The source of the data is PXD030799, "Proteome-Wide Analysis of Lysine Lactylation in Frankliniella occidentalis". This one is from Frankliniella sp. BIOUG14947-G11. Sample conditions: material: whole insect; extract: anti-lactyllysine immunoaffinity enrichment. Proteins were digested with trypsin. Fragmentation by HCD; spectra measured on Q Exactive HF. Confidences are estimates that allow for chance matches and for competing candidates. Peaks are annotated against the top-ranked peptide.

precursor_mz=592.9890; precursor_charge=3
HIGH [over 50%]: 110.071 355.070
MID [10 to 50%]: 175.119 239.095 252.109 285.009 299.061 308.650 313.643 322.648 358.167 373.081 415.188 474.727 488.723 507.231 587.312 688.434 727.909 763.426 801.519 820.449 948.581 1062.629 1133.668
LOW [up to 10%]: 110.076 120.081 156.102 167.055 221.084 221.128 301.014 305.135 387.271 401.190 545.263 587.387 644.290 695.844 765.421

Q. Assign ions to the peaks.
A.
y1 +R	175.12
y3 +LV	387.27
y4 +K(lac)	587.39
y5 +T	688.43
y6 +I	801.52
y7 +F	948.58
y8 +N	1062.63
y9 +A	1133.67
y12 2+ +PSH	727.91
y13 2+ +A	763.43
y14 2+ +N	820.45
b2 +HN	252.11
b5 +APS	507.23
b6 +H	644.29
b6 2+	322.65
b7 2+ +A	358.17
b8 2+ +N	415.19
b9 2+ +F	488.72
b10 2+ +I	545.26
b12 2+ +TK(lac)	695.84
b3-H2O	305.14
b6-H2O 2+	313.64
prec-NH3 3+	587.31
imm(H)	110.07
imm(F)	120.08

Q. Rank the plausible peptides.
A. {"HNAPSHANFITK(lac)LVR": "90%"}

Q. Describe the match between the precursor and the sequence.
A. Computed m/z 592.9883, giving +1.2 ppm error.